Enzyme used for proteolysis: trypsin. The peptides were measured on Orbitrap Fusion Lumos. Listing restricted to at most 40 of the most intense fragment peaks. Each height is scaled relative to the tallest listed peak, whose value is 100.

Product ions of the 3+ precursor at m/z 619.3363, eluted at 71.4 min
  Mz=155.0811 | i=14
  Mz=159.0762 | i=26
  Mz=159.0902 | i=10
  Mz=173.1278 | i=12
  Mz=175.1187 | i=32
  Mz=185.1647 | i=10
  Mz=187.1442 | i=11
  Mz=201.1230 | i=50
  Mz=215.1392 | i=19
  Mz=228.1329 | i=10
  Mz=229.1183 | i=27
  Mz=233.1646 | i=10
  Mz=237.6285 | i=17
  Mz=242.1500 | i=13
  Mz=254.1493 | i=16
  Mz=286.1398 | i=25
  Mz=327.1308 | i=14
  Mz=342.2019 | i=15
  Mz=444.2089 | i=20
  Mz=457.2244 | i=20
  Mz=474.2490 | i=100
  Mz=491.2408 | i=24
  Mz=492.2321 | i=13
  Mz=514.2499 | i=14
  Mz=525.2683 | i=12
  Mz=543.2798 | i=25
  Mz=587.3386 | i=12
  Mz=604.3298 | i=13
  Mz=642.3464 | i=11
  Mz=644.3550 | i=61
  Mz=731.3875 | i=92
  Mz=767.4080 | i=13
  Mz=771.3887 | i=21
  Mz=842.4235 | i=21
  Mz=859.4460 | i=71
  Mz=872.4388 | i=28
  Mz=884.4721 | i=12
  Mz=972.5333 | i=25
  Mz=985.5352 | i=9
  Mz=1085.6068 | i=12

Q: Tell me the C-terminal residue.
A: R = arginine.

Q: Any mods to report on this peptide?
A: No, none.

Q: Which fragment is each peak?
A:
y4: 474.2490
y7: 731.3875
y8: 859.4460
y6: 644.3550
y1: 175.1187
y4-NH3^2: 229.1183
b2: 159.0762
int. AVD: 286.1398
y9: 972.5333
b6: 543.2798
y8-NH3: 842.4235
b8: 771.3887
y4-NH3: 457.2244
b5: 444.2089
y4^2: 237.6285
int. VEI: 342.2019
int. LQ: 242.1500
y5: 587.3386
b9: 884.4721
y10: 1085.6068
b6-H2O: 525.2683
b7: 642.3464

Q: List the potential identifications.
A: SAVDAVVEILQSGIPMAR
Confidence in the match: secure

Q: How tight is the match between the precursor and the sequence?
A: Error -0.1 ppm vs. calculated m/z 619.3364.

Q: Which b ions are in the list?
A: b2, b5, b6, b7, b8 and b9.